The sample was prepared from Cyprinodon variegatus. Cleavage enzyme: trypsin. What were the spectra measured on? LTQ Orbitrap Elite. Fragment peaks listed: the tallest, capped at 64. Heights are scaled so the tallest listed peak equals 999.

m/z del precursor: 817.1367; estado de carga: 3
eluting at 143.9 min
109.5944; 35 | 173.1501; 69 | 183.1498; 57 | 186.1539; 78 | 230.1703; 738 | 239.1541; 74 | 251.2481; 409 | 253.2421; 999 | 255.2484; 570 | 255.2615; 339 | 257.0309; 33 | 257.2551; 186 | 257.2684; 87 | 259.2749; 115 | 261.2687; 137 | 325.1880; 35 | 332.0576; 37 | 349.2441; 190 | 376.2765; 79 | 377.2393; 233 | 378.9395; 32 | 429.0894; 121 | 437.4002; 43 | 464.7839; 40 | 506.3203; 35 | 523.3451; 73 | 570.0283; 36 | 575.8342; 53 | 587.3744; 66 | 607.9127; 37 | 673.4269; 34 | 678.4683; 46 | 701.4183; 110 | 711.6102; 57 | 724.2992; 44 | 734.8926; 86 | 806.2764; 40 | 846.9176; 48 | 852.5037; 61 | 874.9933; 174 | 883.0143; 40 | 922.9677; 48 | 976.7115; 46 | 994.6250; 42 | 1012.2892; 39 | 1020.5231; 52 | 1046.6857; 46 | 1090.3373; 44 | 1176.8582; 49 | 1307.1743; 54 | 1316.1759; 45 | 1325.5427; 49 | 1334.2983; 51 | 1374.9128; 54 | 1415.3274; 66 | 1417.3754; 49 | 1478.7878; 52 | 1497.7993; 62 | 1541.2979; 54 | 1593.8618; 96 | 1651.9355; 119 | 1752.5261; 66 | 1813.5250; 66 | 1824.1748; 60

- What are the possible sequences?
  {"(+229.16)-FPLNPPTK(+229.16)EDLTDFK(+229.16)": "99%"}

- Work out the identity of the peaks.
  230.17 → cleaved tag
349.24 → a1
376.28 → y1
377.24 → b1
506.32 → y2-17
523.35 → y2
587.37 → b3
673.43 → a4
701.42 → b4
852.50 → y5
874.99 → y11^2
1651.94 → y10

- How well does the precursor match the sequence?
  From the calculated m/z, 817.1364, an error of +0.4 ppm follows.